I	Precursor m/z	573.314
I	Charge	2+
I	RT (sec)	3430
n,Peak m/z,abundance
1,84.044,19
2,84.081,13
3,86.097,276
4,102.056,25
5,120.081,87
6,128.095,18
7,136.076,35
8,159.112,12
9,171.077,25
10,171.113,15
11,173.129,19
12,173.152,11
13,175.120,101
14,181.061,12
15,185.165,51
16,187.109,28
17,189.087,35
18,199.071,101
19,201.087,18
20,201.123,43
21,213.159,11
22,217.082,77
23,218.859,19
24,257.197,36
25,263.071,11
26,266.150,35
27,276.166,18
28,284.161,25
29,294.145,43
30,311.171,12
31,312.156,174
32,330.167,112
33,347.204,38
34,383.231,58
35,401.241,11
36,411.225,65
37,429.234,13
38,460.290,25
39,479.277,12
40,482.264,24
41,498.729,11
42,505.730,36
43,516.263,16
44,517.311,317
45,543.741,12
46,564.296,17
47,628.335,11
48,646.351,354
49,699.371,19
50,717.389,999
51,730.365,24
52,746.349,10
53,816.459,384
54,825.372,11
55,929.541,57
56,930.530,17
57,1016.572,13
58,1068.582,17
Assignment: ESLVAEGLATR
Estimated probability: 99%
Alternative assignments: none in contention
PTMs: none
Chemical formula: C48H84N14O18
Calculated monoisotopic mass: 1144.6088 Da
Bond coverage: 10 of 10
Precursor neutral mass: 1144.613 Da
Peak labels: 175.120 (y1) | 276.166 (y2) | 347.204 (y3) | 460.290 (y4) | 517.311 (y5) | 646.351 (y6) | 717.389 (y7) | 816.459 (y8) | 929.541 (y9) | 1016.572 (y10) | 217.082 (b2) | 330.167 (b3) | 429.234 (b4) | 628.335 (y6-H2O) | 699.371 (y7-H2O) | 199.071 (b2-H2O) | 312.156 (b3-H2O) | 411.225 (b4-H2O) | 482.264 (b5-H2O) | 102.056 (a1) | 189.087 (a2) | 401.241 (a4) | 171.113 (VA internal) | 173.129 (SL-CO internal) | 185.165 (LV-CO internal) | 201.087 (AE internal) | 201.123 (SL internal) | 213.159 (LV internal) | 84.044 (imm. E-H2O) | 86.097 (imm. L/I)

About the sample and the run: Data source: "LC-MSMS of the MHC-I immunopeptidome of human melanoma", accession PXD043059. Sample from Homo sapiens. Sample details: extract: MHC class I immunoprecipitated peptides. No protease was used to prepare these peptides. MS/MS acquired on orbitrap.